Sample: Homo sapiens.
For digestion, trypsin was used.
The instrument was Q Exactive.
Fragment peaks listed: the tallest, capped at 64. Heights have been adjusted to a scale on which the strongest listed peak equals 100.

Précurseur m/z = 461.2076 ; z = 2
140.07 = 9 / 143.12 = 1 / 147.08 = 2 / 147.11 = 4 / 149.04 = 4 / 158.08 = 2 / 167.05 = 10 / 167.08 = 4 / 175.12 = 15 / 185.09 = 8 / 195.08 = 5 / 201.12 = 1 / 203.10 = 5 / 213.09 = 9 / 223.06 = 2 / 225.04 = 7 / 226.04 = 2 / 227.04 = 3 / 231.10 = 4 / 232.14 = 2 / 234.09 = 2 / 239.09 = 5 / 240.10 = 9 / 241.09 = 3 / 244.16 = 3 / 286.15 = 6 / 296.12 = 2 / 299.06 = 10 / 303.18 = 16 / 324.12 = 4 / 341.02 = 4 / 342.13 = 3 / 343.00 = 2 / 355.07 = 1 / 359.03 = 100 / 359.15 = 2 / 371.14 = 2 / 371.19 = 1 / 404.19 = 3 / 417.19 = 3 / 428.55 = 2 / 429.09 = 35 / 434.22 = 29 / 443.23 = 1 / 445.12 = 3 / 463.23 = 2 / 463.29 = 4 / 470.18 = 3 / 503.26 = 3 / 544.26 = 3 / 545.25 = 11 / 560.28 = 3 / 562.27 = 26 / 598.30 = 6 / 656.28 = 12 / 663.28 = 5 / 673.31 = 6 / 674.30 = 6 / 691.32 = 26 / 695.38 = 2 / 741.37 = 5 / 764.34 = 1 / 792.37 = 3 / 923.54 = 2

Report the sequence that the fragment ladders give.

The 2+ precursor ion, m/z 461.2076, has neutral mass 920.401 Da.

y ions, from the C-terminus, starting at water plus a proton (19.018):
y1 175.12: +156.10 = R
y2 303.18: +128.06 = Q
y3 434.22: +131.04 = M
y4 562.27: +128.05 = Q
y5 691.32: +129.05 = E
y6 792.37: +101.05 = T
MH+ minus the last y ion: 129.04 = E

Sequence matched: ETEQMQR (theoretical mass 920.402 Da).

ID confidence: almost certain
Explained peaks:
ion	m/z
y1	175.12
y2	303.18
y3	434.22
y4	562.27
y5	691.32
y6	792.37
b2	231.10
y2-17	286.15
y3-17	417.19
y4-18	544.26
y4-17	545.25
y5-18	673.31
y5-17	674.30
b2-18	213.09
b3-18	342.13
b4-18	470.18
a2	203.10
TEQ internal	359.15